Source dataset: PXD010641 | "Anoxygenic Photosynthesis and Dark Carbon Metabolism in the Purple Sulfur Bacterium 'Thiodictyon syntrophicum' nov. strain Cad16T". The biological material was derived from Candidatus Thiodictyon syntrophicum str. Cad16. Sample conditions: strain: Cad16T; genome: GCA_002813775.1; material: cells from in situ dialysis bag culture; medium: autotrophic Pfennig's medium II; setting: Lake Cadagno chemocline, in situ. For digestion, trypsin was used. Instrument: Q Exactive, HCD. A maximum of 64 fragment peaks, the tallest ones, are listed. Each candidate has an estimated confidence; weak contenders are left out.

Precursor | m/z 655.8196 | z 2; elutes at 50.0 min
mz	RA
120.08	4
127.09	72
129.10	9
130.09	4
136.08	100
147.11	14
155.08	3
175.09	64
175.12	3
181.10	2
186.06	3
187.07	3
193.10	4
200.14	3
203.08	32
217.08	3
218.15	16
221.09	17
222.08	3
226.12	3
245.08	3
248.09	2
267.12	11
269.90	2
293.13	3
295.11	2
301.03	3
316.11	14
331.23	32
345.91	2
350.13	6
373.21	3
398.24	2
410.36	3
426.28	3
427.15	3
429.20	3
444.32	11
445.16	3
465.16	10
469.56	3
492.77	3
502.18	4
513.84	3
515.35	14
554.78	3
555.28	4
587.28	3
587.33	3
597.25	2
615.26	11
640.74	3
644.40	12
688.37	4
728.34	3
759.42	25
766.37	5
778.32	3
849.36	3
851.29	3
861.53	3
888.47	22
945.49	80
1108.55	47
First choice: AMYGEDEAILAK [near certain]
PTMs: none | Calculated monoisotopic mass: 1309.6224 Da | Error: +1.7 ppm | Explained intensity: 76% | Cleavages seen: 10 of 11 | Organism: Candidatus Thiodictyon | Measured neutral mass: 1309.625 Da | Order not shown by the fragments: A1-M2
Fragment assignments: 136.08 immonium Y, 945.49 y9, 175.09 a2, 1108.55 y10, 331.23 y3, 203.08 b2, 759.42 y7, 888.47 y8, 221.09 internal YG, 218.15 y2, 147.11 y1, 515.35 y5, 316.11 internal DEA, 644.40 y6, 267.12 internal MY-CO, 444.32 y4, 465.16 internal YGED, 129.10 y1-H2O, 350.13 internal YGE, 193.10 internal YG-CO, 555.28 y10 2+ 13C, 130.09 y1-NH3, 554.78 y10 2+, 245.08 internal ED, 217.08 internal ED-CO, 187.07 internal GE, 445.16 internal EDEA, 200.14 y2-H2O, 429.20 internal DEAI, 295.11 internal MY